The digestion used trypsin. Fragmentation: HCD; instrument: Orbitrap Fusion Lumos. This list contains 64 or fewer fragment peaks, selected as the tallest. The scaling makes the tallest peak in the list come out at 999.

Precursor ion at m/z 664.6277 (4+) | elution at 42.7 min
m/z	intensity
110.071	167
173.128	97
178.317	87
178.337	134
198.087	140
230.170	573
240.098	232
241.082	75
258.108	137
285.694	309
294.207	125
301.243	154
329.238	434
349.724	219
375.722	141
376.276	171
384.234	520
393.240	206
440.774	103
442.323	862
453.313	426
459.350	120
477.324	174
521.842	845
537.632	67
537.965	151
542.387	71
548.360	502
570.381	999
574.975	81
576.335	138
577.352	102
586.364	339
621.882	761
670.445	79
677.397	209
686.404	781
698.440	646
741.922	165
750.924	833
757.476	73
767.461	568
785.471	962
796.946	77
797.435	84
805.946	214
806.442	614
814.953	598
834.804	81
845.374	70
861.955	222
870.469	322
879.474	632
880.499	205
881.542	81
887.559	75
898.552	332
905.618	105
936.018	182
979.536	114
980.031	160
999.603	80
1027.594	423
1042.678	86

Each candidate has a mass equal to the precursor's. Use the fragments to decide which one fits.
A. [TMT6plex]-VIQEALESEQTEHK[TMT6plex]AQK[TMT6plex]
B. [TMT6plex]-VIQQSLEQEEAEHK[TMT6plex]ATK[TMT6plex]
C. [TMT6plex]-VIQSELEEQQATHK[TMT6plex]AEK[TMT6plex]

Choice B, [TMT6plex]-VIQQSLEQEEAEHK[TMT6plex]ATK[TMT6plex]. Matched b and y ion counts: 4 for A, 22 for B and 7 for C.

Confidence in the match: firm, 99%
What each peak is: y1 = 376.276, y2 = 477.324, y3 = 548.360, y4 = 905.618, y4^2+ = 453.313, y5 = 1042.678, y5^2+ = 521.842, y6^2+ = 586.364, y7^2+ = 621.882, y8^2+ = 686.404, y9^2+ = 750.924, y10^2+ = 814.953, y11^2+ = 879.474, y12^2+ = 936.018, y13^2+ = 979.536, b1 = 329.238, b2 = 442.323, b3 = 570.381, b4 = 698.440, b5 = 785.471, b6 = 898.552, b7 = 1027.594, y8-18^2+ = 677.397, y9-18^2+ = 741.922, y10-18^2+ = 805.946, y10-17^2+ = 806.442, y11-18^2+ = 870.469, b5-18 = 767.461, a1 = 301.243, a3 = 542.387, a4 = 670.445, a5 = 757.476, a7 = 999.603, internal EQ-18 = 240.098, internal EQ = 258.108, immonium H = 110.071, whole tag = 230.170, y13^2+ isotope = 980.031